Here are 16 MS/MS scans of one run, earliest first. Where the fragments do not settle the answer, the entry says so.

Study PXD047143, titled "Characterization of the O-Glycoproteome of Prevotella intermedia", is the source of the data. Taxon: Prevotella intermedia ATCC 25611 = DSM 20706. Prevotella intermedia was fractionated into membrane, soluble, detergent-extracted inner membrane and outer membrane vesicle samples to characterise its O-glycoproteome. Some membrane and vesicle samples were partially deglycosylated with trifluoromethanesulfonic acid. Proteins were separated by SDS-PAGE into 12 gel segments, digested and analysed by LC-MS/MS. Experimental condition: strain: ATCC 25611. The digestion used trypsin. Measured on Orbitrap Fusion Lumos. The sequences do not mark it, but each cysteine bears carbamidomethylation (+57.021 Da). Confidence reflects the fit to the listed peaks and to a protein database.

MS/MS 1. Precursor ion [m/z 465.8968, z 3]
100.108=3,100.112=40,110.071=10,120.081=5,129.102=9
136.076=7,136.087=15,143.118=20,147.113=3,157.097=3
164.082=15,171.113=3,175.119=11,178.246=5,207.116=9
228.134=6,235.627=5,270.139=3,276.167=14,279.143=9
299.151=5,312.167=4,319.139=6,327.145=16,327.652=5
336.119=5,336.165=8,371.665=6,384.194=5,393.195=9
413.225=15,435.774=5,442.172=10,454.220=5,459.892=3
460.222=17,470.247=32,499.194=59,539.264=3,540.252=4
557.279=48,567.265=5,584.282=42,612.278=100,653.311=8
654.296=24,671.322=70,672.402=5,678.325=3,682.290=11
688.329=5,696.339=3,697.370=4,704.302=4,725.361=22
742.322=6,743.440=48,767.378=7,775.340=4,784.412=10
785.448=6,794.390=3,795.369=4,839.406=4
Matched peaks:
y(1)	175.12
y(2)	276.17
y(3)	413.23
y(3)++	207.12
y(4)	470.25
y(4)++	235.63
y(5)	557.28
y(5)++	279.14
y(6)	671.32
y(6)++	336.17
y(7)	784.41
b(1)	164.08
b(2)	327.15
b(3)	442.17
b(4)	499.19
b(5)	612.28
b(6)	725.36
b(7)	839.41
y(5)-H2O	539.26
y(5)-NH3	540.25
y(5)-H2O++	270.14
y(6)-H2O	653.31
y(6)-NH3	654.30
y(6)-NH3++	327.65
y(7)-NH3	767.38
y(7)-NH3++	384.19
a(1)	136.09
a(2)	299.15
a(5)	584.28
a(6)	697.37
precursor-H2O+++	459.89
precursor-NH3+++	460.22
GL-CO internal	143.12
GL internal	171.11
LN internal	228.13
YDG internal	336.12
imm. H	110.07
imm. Y	136.08
Proposed peptide: [Delta:H(2)C(2)]-HYDGLLNSGHTR (confidence 0.90)
Observed mass: 1394.669 Da

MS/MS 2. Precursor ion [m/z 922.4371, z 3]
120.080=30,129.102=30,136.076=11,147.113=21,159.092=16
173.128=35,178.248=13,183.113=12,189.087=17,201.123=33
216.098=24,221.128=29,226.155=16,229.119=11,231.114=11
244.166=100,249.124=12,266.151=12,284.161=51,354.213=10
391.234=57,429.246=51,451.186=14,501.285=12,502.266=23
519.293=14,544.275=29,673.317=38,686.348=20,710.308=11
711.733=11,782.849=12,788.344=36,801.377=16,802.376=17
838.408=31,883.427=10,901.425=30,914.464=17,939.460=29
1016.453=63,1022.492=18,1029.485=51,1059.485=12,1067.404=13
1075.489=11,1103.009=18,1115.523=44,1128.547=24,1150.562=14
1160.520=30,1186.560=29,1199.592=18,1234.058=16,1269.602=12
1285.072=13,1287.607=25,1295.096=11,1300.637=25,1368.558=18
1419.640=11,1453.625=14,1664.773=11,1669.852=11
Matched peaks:
y(1)	147.11
y(2)	244.17
y(4)	429.25
y(6)	686.35
y(7)	801.38
y(8)	914.46
y(9)	1029.49
y(10)	1128.55
y(11)	1199.59
y(12)	1300.64
b(2)	201.12
y(1)-H2O	129.10
y(2)-H2O	226.16
y(3)-H2O	354.21
b(2)-H2O	183.11
b(3)-H2O	284.16
b(21)-H2O++	1103.01
b(22)-NH3++	1160.52
a(2)	173.13
STFD internal	451.19
imm. F	120.08
Proposed peptide: ISTFDSGSTHAM[Oxidation]TLTAVDLDE[Methyl]NGQPK (confidence 0.35)
Observed mass: 2764.289 Da

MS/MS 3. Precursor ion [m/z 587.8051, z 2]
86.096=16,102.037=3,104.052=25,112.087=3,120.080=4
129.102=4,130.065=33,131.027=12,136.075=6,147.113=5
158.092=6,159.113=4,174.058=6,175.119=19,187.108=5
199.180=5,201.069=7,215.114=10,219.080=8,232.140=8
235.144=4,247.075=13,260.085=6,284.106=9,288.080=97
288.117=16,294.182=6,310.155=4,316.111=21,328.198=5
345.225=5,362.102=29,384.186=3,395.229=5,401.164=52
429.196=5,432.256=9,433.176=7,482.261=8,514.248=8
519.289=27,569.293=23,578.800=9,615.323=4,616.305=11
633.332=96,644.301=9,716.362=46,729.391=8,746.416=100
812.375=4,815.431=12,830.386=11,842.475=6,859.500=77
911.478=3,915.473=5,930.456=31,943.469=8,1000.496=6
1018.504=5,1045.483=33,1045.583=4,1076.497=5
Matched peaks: no assignments
Proposed peptide: unidentified
Observed mass: 1173.596 Da

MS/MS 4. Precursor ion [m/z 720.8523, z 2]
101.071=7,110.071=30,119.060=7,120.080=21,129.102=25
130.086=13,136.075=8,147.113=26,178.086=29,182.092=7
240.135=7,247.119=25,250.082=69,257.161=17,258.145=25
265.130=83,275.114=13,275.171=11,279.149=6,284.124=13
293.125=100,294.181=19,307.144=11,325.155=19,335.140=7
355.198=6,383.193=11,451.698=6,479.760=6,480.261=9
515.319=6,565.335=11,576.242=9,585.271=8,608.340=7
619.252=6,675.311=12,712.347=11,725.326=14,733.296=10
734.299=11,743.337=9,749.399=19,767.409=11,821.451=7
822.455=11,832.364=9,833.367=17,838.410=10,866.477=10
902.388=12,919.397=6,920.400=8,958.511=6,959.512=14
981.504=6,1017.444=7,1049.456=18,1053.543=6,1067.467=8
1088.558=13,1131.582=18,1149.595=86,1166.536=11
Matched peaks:
y(1)	147.11
y(2)	275.17
y(5)	608.34
y(7)	821.45
y(8)	958.51
y(8)++	479.76
b(5)	734.30
b(6)	833.37
b(7)	920.40
b(8)	1067.47
b(9)	1166.54
y(1)-H2O	129.10
y(1)-NH3	130.09
y(2)-H2O	257.16
y(2)-NH3	258.15
b(7)-H2O	902.39
b(7)-H2O++	451.70
b(8)-H2O	1049.46
precursor-NH3++	712.35
imm. Q	101.07
imm. H	110.07
imm. F	120.08
imm. Y	136.08
Proposed peptide: [Carbamyl]-YFEHNVSFVQK (confidence 0.75)
Observed mass: 1439.690 Da

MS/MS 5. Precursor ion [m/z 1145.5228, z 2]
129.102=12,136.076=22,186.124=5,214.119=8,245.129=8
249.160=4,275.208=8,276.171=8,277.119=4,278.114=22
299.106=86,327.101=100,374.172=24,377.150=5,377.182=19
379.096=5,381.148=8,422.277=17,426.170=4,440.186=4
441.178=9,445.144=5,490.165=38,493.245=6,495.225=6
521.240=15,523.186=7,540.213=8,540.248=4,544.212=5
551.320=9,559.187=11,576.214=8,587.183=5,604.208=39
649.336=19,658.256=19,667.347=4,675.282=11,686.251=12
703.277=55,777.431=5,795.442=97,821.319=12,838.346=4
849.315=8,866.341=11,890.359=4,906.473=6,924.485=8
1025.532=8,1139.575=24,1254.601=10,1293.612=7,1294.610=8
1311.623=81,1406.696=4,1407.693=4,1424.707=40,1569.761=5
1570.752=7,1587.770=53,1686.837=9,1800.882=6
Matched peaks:
y(2)	275.21
y(3)	422.28
y(4)	551.32
y(6)	795.44
y(7)	924.49
y(8)	1025.53
y(9)	1139.58
y(10)	1254.60
y(11)	1311.62
y(12)	1424.71
y(13)	1587.77
y(14)	1686.84
y(15)	1800.88
b(2)	327.10
b(3)	490.17
b(4)	604.21
b(5)	703.28
b(6)	866.34
y(1)-H2O	129.10
y(6)-H2O	777.43
y(7)-H2O	906.47
y(11)-H2O	1293.61
y(12)-H2O	1406.70
y(12)-NH3	1407.69
y(13)-H2O	1569.76
y(13)-NH3	1570.75
b(4)-NH3	587.18
b(5)-NH3	686.25
b(6)-NH3	849.32
a(2)	299.11
a(4)	576.21
a(5)	675.28
a(6)	838.35
NV-CO internal	186.12
NV internal	214.12
PF internal	245.13
FK internal	276.17
FE internal	277.12
YN internal	278.11
EPF internal	374.17
YNV internal	377.18
YYN internal	441.18
PFEF internal	521.24
YYNV internal	540.25
PFEFK internal	649.34
imm. Y	136.08
y(11)-H2O isotope	1294.61
Proposed peptide: M[Dioxidation]YYNVYIGDNTEPFEFKK (confidence 0.85)
Observed mass: 2289.031 Da

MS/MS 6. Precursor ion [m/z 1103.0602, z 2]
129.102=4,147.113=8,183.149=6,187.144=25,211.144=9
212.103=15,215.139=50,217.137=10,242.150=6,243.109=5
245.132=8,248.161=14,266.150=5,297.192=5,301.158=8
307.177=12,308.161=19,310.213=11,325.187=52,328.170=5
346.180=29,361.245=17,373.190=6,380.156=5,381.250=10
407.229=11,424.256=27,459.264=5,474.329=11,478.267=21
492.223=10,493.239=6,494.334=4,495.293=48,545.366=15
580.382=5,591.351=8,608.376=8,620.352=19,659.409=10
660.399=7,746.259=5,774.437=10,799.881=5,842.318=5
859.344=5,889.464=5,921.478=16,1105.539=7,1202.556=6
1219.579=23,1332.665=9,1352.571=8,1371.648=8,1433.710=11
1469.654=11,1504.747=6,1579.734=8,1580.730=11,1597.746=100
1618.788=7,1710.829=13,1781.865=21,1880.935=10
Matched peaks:
y(1)	147.11
y(2)	248.16
y(3)	361.25
y(4)	474.33
y(5)	545.37
y(6)	659.41
y(7)	774.44
y(8)	889.46
y(10)	1105.54
y(11)	1219.58
y(12)	1332.67
y(13)	1433.71
y(14)	1504.75
y(15)	1618.79
b(2)	215.14
b(3)	346.18
b(4)	459.26
y(1)-H2O	129.10
y(11)-NH3	1202.56
b(3)-H2O	328.17
a(2)	187.14
MLQ internal	373.19
Proposed peptide: TLMLQNATINSEDN[Deamidated]NAILTK (confidence 0.65); alternatively TLMLQNATINSEDNN[Deamidated]AILTK (confidence 0.35)
The fragments leave the site open.
Observed mass: 2204.106 Da

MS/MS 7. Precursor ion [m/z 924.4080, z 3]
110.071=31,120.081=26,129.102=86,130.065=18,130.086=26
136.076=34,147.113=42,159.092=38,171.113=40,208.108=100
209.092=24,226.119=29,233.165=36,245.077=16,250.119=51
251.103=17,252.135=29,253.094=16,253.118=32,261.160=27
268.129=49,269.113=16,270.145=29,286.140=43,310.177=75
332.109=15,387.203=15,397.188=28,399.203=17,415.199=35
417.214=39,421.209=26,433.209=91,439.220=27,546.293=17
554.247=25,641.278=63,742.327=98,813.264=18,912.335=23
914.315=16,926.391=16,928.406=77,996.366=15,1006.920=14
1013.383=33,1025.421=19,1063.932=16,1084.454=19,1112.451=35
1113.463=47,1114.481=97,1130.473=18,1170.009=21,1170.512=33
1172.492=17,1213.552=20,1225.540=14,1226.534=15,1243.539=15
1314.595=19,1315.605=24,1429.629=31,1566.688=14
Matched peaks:
y(1)	147.11
y(2)	310.18
y(3)	439.22
y(4)	554.25
y(5)	641.28
y(6)	742.33
y(7)	928.41
y(8)	1114.48
y(9)	1213.55
y(10)	1314.60
y(11)	1429.63
y(12)	1566.69
y(17)++	1063.93
y(18)++	1113.46
y(19)++	1170.01
y(20)++	1243.54
b(2)	286.14
b(3)	433.21
b(4)	546.29
y(1)-H2O	129.10
y(1)-NH3	130.09
y(3)-H2O	421.21
b(2)-H2O	268.13
b(2)-NH3	269.11
b(3)-H2O	415.20
FI-CO internal	233.17
DE internal	245.08
HD internal	253.09
FI internal	261.16
SDE internal	332.11
TVW internal	387.20
imm. H	110.07
imm. F	120.08
imm. Y	136.08
imm. W	159.09
y(19)++ isotope	1170.51
y(10) isotope	1315.61
Proposed peptide: [Acetyl]-DKFIVDDENSHDTVWWTSDEYK (confidence 0.80); alternatively DK[Acetyl]FIVDDENSHDTVWWTSDEYK (confidence 0.10)
The fragments leave the site open.
Observed mass: 2770.202 Da

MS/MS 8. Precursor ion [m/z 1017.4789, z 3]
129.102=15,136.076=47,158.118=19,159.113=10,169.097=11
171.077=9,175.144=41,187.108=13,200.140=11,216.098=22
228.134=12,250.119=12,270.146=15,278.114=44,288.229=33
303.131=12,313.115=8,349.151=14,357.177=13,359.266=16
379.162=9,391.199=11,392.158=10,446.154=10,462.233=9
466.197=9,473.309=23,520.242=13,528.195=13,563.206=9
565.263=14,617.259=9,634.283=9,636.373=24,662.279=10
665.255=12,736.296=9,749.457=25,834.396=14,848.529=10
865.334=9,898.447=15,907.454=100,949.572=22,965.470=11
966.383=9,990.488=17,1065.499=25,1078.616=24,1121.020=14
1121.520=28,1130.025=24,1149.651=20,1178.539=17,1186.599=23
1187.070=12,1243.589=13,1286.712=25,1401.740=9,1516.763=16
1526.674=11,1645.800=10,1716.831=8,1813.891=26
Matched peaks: no assignments
Proposed peptide: unidentified
Observed mass: 3049.415 Da

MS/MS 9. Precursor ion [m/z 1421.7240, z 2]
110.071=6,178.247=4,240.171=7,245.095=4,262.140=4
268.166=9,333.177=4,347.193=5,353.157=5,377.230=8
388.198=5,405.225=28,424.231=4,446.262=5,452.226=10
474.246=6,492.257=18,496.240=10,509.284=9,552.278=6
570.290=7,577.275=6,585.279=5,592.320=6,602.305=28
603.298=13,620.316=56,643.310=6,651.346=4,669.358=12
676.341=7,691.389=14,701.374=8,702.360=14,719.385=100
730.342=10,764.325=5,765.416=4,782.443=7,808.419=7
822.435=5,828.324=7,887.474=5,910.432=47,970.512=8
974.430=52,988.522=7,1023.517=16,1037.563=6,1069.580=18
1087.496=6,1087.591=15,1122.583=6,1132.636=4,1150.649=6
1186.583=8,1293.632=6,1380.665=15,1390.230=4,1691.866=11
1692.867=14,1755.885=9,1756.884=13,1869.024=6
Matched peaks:
y(2)	262.14
y(3)	333.18
y(4)	496.24
y(5)	643.31
y(6)	730.34
y(8)	974.43
y(10)	1186.58
b(2)	268.17
b(3)	405.23
b(4)	492.26
b(5)	620.32
b(6)	719.39
b(8)	887.47
b(9)	988.52
b(10)	1087.59
b(18)	1869.02
y(8)-CH4SO	910.43
y(9)-CH4SO	1023.52
y(10)-CH4SO	1122.58
y(16)-CH4SO	1691.87
b(3)-NH3	388.20
b(4)-H2O	474.25
b(5)-H2O	602.31
b(6)-H2O	701.37
b(6)-NH3	702.36
b(9)-H2O	970.51
b(10)-H2O	1069.58
a(2)	240.17
a(3)	377.23
a(5)	592.32
a(6)	691.39
PM[Oxidation] internal	245.10
HSQ internal	353.16
HSQV internal	452.23
PANSSI internal	570.29
imm. H	110.07
y(16)-CH4SO isotope	1692.87
Proposed peptide: [Delta:H(2)C(2)]-QLHSQVPATVPANSSIVLPM[Oxidation]SFYADK (confidence 0.85)
Observed mass: 2841.433 Da

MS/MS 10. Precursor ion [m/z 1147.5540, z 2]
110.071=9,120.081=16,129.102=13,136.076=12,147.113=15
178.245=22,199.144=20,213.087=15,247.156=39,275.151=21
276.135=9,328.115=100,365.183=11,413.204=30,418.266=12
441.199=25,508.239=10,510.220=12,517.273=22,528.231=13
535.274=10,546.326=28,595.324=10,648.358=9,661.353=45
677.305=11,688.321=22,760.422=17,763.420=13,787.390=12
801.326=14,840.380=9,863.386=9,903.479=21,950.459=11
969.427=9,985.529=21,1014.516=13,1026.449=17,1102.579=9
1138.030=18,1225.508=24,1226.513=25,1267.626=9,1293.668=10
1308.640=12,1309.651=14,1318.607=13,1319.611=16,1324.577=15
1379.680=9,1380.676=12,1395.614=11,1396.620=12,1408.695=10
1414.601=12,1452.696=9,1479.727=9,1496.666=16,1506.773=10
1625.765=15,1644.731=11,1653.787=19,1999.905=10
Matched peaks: no assignments
Proposed peptide: no confident match
Observed mass: 2293.093 Da

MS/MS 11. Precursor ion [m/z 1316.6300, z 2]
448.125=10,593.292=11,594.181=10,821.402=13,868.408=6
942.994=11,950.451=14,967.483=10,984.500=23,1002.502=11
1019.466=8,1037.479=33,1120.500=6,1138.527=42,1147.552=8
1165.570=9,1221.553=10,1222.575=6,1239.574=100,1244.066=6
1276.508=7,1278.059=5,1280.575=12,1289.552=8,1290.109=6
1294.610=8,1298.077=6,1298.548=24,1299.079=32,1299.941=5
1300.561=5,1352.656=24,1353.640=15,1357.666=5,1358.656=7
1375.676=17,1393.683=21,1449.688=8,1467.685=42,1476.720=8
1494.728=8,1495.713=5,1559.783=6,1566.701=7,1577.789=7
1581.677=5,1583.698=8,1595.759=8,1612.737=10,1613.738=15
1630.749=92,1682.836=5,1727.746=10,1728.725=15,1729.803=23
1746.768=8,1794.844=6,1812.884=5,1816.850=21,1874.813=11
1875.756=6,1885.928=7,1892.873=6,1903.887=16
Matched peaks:
y(4)	593.29
y(6)	821.40
y(7)	950.45
y(8)	1037.48
y(9)	1138.53
y(10)	1239.57
y(11)	1352.66
y(12)	1467.69
y(13)	1630.75
y(14)	1729.80
y(15)	1816.85
y(16)	1903.89
b(10)	1002.50
b(11)	1165.57
b(13)	1393.68
b(14)	1494.73
y(8)-H2O	1019.47
y(10)-H2O	1221.55
y(12)-H2O	1449.69
y(13)-H2O	1612.74
y(13)-NH3	1613.74
b(10)-H2O	984.50
b(11)-H2O	1147.55
b(13)-H2O	1375.68
b(14)-H2O	1476.72
b(17)-NH3	1794.84
Proposed peptide: VVDVTTNSSVYDITTSEEVDW[Dioxidation]LK (confidence 0.85)
Observed mass: 2631.245 Da

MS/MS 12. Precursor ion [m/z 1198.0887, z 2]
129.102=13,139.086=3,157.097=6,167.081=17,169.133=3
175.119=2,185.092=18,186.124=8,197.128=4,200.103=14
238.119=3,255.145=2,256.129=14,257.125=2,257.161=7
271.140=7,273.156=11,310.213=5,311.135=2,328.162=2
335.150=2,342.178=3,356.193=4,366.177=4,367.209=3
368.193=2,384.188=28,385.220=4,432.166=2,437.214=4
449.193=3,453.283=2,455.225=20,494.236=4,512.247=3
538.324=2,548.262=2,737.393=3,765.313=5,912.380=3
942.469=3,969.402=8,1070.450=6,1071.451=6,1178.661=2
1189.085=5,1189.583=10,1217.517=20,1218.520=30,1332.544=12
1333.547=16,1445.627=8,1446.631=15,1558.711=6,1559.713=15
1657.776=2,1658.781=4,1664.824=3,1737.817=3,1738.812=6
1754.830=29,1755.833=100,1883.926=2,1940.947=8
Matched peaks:
y(1)	175.12
y(2)	335.15
y(3)	449.19
y(4)	548.26
y(6)	765.31
y(7)	912.38
y(8)	969.40
y(9)	1070.45
y(10)	1217.52
y(11)	1332.54
y(12)	1445.63
y(13)	1558.71
y(14)	1657.78
y(15)	1754.83
b(3)	257.13
b(12)	1178.66
y(3)-NH3	432.17
y(15)-NH3	1737.82
precursor-H2O++	1189.09
AGK internal	257.16
AAQ internal	271.14
PVL internal	310.21
AQAG internal	328.16
AAQA internal	342.18
QAGK internal	385.22
PVLLD internal	538.32
y(9) isotope	1071.45
precursor-H2O++ isotope	1189.58
y(11) isotope	1333.55
Proposed peptide: [Carbamyl]-AAAQAGKPVLLDFTGFGCVNCR (confidence 0.75); alternatively AAAQAGK[Carbamyl]PVLLDFTGFGCVNCR (confidence 0.10)
The fragments leave the site open.
Observed mass: 2394.163 Da

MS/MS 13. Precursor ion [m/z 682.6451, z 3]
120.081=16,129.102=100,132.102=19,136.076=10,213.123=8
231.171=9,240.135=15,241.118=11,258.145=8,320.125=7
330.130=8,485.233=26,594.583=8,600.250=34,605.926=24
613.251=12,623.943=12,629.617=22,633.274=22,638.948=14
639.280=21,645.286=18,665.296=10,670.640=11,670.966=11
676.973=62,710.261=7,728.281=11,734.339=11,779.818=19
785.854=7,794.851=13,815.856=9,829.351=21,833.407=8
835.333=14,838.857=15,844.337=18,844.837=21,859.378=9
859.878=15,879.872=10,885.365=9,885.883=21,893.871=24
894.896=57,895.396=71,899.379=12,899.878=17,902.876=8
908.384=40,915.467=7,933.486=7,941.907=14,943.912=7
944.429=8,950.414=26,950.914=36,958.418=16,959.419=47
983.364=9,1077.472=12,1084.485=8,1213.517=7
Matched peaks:
y(1)	132.10
y(2)	231.17
y(6)	613.25
y(7)	728.28
y(9)++	485.23
y(10)	1084.49
y(11)	1213.52
y(14)++	794.85
y(15)++	859.38
y(16)++	894.90
y(17)++	959.42
b(2)	258.15
b(6)	734.34
b(7)	833.41
b(9)	1077.47
b(16)++	908.38
y(7)-H2O	710.26
y(14)-H2O++	785.85
y(16)-H2O++	885.88
y(17)-H2O++	950.41
y(17)-NH3++	950.91
b(2)-H2O	240.14
b(2)-NH3	241.12
b(8)-H2O	944.43
b(16)-H2O++	899.38
b(16)-NH3++	899.88
precursor-NH3+++	676.97
EAE internal	330.13
imm. F	120.08
y(15)++ isotope	859.88
y(16)++ isotope	895.40
Proposed peptide: KEAEEFVEDIKDAASDVL plus a calcium ion in place of two protons (+37.947 Da), site not determined (confidence 0.90)
Observed mass: 2044.913 Da

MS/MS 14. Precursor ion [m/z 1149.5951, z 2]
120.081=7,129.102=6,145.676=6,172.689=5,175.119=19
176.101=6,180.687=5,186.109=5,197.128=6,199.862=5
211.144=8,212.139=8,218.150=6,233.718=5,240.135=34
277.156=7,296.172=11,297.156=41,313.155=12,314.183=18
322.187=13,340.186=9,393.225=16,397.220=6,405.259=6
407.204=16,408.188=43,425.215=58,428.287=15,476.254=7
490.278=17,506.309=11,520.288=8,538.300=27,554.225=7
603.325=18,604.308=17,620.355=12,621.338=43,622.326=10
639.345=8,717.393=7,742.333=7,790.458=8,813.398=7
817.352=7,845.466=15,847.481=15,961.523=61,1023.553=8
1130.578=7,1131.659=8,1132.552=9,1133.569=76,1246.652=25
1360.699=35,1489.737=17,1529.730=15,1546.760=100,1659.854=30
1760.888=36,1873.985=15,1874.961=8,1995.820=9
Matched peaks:
y(1)	175.12
y(2)	322.19
y(3)	393.23
y(4)	506.31
y(5)	620.36
y(7)	790.46
y(8)	847.48
y(9)	961.52
y(11)	1133.57
y(12)	1246.65
y(13)	1360.70
y(14)	1489.74
y(15)	1546.76
y(16)	1659.85
y(17)	1760.89
y(18)	1873.99
b(2)	240.14
b(3)	297.16
b(4)	425.22
b(5)	538.30
b(6)	639.35
y(5)-NH3	603.33
y(15)-NH3	1529.73
b(4)-H2O	407.20
b(4)-NH3	408.19
b(5)-H2O	520.29
b(6)-H2O	621.34
b(6)-NH3	622.33
a(2)	212.14
a(4)	397.22
imm. F	120.08
Proposed peptide: [Delta:H(2)C(2)]-VNGQLTLGENIGDNGGLNIAFR (confidence 0.75)
Observed mass: 2297.176 Da

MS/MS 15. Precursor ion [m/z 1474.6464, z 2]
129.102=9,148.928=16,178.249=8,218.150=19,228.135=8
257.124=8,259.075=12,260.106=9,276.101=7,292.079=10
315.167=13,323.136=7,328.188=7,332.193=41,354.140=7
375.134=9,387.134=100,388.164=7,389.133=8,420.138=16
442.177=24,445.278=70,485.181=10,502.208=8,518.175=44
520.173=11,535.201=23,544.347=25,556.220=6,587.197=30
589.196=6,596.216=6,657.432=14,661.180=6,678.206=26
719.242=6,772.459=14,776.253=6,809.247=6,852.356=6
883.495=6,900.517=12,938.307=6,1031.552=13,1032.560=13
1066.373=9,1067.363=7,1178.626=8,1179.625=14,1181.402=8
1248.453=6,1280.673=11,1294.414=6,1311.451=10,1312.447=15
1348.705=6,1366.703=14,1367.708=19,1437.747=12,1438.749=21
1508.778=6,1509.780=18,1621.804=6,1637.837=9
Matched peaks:
y(2)	218.15
y(3)	332.19
y(4)	445.28
y(5)	544.35
y(6)	657.43
y(7)	772.46
y(8)	900.52
y(9)	1031.55
y(10)	1178.63
y(12)	1366.70
y(13)	1437.75
y(14)	1508.78
b(2)	260.11
b(3)	388.16
b(10)	1312.45
y(1)-H2O	129.10
y(3)-NH3	315.17
y(8)-NH3	883.50
y(12)-H2O	1348.71
DLV internal	328.19
QN[Deamidated]M internal	375.13
QMC internal	420.14
y(9) isotope	1032.56
y(12) isotope	1367.71
y(13) isotope	1438.75
Proposed peptide: QMQMCMQQN[Deamidated]MQAASTFMQDLVLNAK (confidence 0.30); alternatively QMQMCMQQ[Deamidated]NMQAASTFMQDLVLNAK (confidence 0.25); alternatively QMQMCMQ[Deamidated]QNMQAASTFMQDLVLNAK (confidence 0.20); alternatively QMQMCMQQNMQ[Deamidated]AASTFMQDLVLNAK (confidence 0.10)
The fragments leave the site open.
Observed mass: 2947.278 Da

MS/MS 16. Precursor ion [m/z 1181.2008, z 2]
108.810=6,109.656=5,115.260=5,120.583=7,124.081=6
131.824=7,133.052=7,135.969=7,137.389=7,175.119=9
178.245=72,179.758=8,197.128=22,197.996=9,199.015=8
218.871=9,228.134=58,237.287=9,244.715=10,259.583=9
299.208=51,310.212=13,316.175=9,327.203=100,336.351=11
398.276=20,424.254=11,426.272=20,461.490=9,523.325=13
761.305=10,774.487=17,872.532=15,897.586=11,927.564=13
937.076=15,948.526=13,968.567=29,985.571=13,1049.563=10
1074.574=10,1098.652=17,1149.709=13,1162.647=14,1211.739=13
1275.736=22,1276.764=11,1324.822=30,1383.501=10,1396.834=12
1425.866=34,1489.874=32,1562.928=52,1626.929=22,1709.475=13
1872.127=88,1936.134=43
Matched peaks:
y(1)	175.12
y(8)	948.53
y(9)	1049.56
y(10)	1162.65
y(11)	1275.74
y(13)	1489.87
y(14)	1626.93
y(17)	1936.13
y(17)++	968.57
b(3)	228.13
b(4)	327.20
b(5)	426.27
b(6)	523.33
b(9)	872.53
y(9)-CH4SO	985.57
y(10)-CH4SO	1098.65
y(11)-CH4SO	1211.74
y(12)-CH4SO	1324.82
y(13)-CH4SO	1425.87
y(14)-CH4SO	1562.93
y(17)-CH4SO	1872.13
a(4)	299.21
a(5)	398.28
PVI internal	310.21
Proposed peptide: GGIVVPVIHTLLLTVLAM[Oxidation]SIE[Methyl]R (confidence 0.80)
Observed mass: 2360.387 Da